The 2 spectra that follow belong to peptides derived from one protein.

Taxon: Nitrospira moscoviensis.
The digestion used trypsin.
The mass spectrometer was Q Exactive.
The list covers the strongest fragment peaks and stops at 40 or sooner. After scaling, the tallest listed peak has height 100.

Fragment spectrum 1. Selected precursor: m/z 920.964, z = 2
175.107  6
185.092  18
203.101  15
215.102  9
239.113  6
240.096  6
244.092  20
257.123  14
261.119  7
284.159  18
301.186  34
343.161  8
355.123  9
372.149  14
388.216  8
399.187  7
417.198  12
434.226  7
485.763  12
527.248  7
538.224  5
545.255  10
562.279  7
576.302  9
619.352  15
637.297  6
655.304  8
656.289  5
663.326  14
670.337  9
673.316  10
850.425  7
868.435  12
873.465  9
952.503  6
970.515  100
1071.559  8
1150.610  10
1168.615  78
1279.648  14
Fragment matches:
| m/z | ion |
|---|---|
| 301.186 | y3 +PGK |
| 388.216 | y4 +S |
| 576.302 | y6 +ST |
| 663.326 | y7 +S |
| 873.465 | y9 +PL |
| 970.515 | y10 +P |
| 485.763 | y10 2+ |
| 1071.559 | y11 +T |
| 1168.615 | y12 +P |
| 203.101 | b2 +TT |
| 417.198 | b4 +VD |
| 545.255 | b5 +Q |
| 673.316 | b6 +Q |
| 952.503 | y10-H2O |
| 1150.610 | y12-H2O |
| 1279.648 | y13-NH3 |
| 185.092 | b2-H2O |
| 284.159 | b3-H2O |
| 399.187 | b4-H2O |
| 527.248 | b5-H2O |
| 655.304 | b6-H2O |
| 656.289 | b6-NH3 |
| 175.107 | a2 |
| 215.102 | int VD |
| 244.092 | int DQ |
| 257.123 | int QQ |
| 343.161 | int VDQ |
| 372.149 | int DQQ |
Proposed peptides:
* TTVDQQPTPPLSSTSPGK [99%]

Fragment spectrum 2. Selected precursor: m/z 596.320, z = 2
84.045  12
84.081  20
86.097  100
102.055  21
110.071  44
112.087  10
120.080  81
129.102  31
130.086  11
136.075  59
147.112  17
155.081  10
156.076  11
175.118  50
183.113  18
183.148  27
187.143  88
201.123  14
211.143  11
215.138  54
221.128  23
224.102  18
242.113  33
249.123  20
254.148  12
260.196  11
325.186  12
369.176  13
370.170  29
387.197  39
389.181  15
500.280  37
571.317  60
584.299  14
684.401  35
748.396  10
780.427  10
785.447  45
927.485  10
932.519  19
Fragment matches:
| m/z | ion |
|---|---|
| 175.118 | y1 +R |
| 387.197 | y3 +PD |
| 500.280 | y4 +L |
| 571.317 | y5 +A |
| 684.401 | y6 +L |
| 785.447 | y7 +T |
| 932.519 | y8 +F |
| 370.170 | y3-NH3 |
| 242.113 | b3-H2O |
| 389.181 | b4-H2O |
| 183.148 | int LP-CO |
| 187.143 | int TL-CO |
| 211.143 | int LP |
| 215.138 | int TL |
| 221.128 | int TF-CO |
| 249.123 | int TF |
| 86.097 | imm L/I |
| 112.087 | imm R-NH3 |
| 120.080 | imm F |
Proposed peptides:
* GTTFTLALPDR [99%]

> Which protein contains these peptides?
histidine kinase (NITMOv2_1387, A0A0K2GAB1).

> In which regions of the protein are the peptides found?
GTTFTLALPDR (699-709), TTVDQQPTPPLSSTSPGK (710-727).

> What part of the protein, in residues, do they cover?
A total of 29 of 747 residues (4%).